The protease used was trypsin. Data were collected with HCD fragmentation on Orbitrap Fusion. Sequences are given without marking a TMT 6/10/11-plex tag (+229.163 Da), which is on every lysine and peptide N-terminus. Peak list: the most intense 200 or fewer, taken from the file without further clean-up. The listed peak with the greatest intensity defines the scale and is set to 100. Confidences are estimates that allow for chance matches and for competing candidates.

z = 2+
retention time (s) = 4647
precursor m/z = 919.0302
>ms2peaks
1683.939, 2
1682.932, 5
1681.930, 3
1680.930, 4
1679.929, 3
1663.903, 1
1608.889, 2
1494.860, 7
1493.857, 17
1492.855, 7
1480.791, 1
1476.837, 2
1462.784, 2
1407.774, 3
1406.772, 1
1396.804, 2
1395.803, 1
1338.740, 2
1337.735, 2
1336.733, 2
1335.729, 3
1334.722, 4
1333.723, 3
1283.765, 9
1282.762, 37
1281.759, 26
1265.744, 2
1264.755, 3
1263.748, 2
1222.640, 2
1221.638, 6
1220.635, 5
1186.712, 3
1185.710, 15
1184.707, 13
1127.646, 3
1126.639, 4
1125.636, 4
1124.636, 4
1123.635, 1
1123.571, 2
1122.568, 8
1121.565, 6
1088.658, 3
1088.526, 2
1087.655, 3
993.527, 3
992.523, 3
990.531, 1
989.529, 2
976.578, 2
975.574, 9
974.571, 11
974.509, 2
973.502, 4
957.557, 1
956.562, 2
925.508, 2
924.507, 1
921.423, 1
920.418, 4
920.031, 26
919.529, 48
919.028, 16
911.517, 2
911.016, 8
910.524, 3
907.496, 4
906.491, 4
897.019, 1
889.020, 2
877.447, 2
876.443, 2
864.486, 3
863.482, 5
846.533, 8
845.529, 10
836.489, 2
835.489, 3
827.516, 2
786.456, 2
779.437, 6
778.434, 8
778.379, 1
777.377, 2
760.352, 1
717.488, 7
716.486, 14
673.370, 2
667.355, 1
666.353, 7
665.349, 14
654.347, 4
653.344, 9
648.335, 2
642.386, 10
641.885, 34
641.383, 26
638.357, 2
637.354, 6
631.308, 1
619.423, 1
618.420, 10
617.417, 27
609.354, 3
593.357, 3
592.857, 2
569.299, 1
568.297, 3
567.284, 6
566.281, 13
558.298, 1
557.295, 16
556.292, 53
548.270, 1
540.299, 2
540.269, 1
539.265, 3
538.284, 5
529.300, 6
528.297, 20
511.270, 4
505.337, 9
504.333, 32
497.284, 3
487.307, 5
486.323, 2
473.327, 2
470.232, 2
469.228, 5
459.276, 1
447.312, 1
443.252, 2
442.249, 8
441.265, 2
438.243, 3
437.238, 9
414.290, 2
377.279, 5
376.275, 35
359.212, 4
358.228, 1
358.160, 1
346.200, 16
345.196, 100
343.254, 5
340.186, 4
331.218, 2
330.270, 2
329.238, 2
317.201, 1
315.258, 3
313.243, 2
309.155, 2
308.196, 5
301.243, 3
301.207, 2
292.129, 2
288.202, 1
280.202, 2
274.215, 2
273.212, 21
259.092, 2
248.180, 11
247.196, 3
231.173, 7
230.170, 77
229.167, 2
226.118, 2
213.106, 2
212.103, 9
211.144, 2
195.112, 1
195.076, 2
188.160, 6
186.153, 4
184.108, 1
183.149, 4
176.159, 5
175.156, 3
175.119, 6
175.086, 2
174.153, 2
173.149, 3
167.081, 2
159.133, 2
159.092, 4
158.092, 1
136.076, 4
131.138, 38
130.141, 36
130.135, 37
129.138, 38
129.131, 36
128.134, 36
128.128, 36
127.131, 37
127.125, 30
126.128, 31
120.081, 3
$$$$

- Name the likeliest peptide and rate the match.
  DPNPPIEEVIQK
Chance of being right: 99%

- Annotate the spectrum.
  - reporter ion, 126.128
- reporter ion, 127.125
- reporter ion, 127.131
- reporter ion, 128.128
- reporter ion, 128.134
- reporter ion, 129.131
- reporter ion, 129.138
- reporter ion, 130.135
- reporter ion, 130.141
- reporter ion, 131.138
- PI-CO internal, 183.149
- PN-CO internal, 184.108
- PP internal, 195.112
- PI internal, 211.144
- PN internal, 212.103
- PN internal 13C, 213.106
- cleaved tag, 230.170
- cleaved tag 13C, 231.173
- EE internal, 259.092
- PPI internal, 308.196
- PNP internal, 309.155
- a1, 317.201
- PIE internal, 340.186
- b1, 345.196
- b1 13C, 346.200
- EEV internal, 358.160
- y1, 376.275
- y1 13C, 377.279
- PPIE internal, 437.238
- PPIE internal 13C, 438.243
- b2, 442.249
- b2 13C, 443.252
- PIEE internal, 469.228
- PIEE internal 13C, 470.232
- y2-H2O, 486.323
- y2-NH3, 487.307
- y2, 504.333
- y2 13C, 505.337
- a3, 528.297
- a3 13C, 529.300
- b3-H2O, 538.284
- b3-NH3, 539.265
- b3-NH3 13C, 540.269
- b3, 556.292
- b3 13C, 557.295
- b3 13C2, 558.298
- PPIEE internal, 566.281
- PPIEE internal 13C, 567.284
- PIEEV internal, 568.297
- PIEEV internal 13C, 569.299
- y8^2+, 592.857
- y3, 617.417
- y3 13C, 618.420
- y3 13C2, 619.423
- y9^2+, 641.383
- y9^2+ 13C, 641.885
- y9^2+ 13C2, 642.386
- PNPPIE internal, 648.335
- b4, 653.344
- b4 13C, 654.347
- PPIEEV internal, 665.349
- PPIEEV internal 13C, 666.353
- PPIEEV internal 13C2, 667.355
- y4, 716.486
- y4 13C, 717.488
- y5-H2O, 827.516
- a6, 835.489
- a6 13C, 836.489
- y5, 845.529
- y5 13C, 846.533
- b6, 863.482
- b6 13C, 864.486
- prec^2+, 919.028
- y6-H2O, 956.562
- y6-H2O 13C, 957.557
- y6, 974.571
- y6 13C, 975.574
- y6 13C2, 976.578
- b7, 992.523
- b7 13C, 993.527
- y7, 1087.655
- y7 13C, 1088.658
- b8, 1121.565
- b8 13C, 1122.568
- b8 13C2, 1123.571
- y8, 1184.707
- y8 13C, 1185.710
- y8 13C2, 1186.712
- b9, 1220.635
- b9 13C, 1221.638
- b9 13C2, 1222.640
- y9-H2O, 1263.748
- y9, 1281.759
- y9 13C, 1282.762
- y9 13C2, 1283.765
- b10, 1333.723
- y10, 1395.803
- y10 13C, 1396.804
- y11, 1492.855

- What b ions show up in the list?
  b1, b2, b3, b4, b6, b7, b8, b9 and b10.

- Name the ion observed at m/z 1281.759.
  The peak at m/z 1281.759 is assigned to y9, which represents the last 9 residues (PPIEEVIQK), charge 1+.